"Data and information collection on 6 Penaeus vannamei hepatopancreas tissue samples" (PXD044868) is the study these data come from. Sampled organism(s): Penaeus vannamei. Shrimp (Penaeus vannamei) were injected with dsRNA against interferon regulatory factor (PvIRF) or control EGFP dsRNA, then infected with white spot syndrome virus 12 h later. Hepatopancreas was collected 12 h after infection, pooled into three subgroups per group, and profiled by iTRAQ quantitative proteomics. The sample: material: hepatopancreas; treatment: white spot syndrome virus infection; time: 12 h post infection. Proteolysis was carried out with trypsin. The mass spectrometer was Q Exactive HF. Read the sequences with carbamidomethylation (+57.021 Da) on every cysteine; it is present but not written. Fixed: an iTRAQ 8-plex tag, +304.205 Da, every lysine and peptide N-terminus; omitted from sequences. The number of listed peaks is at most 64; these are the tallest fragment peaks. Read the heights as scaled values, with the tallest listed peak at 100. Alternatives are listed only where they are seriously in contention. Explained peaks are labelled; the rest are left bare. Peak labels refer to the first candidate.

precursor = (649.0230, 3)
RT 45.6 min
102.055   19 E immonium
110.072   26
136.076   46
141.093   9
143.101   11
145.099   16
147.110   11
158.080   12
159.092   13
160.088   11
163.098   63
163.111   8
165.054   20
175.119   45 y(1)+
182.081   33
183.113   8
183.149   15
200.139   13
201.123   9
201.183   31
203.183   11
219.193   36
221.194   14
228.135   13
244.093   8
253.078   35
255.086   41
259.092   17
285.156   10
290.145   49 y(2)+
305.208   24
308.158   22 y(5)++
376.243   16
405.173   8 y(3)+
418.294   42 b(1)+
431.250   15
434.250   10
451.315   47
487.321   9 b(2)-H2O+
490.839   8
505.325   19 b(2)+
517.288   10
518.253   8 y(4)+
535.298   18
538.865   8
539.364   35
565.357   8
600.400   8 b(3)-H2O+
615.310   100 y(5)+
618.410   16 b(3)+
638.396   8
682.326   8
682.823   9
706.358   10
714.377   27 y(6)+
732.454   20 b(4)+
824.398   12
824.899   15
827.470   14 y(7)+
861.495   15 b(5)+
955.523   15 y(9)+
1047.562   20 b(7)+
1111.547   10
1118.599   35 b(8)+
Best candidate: LSINEEGALVPIDDR
ID confidence: 99%
Mods: only the fixed ones
Molecular formula: C77[13C]7H141N22[15N]O29
Error: +0.0 ppm
Backbone bonds with an ion: 14 of 14
Organism: Penaeus vannamei
Stretches of unproven order: none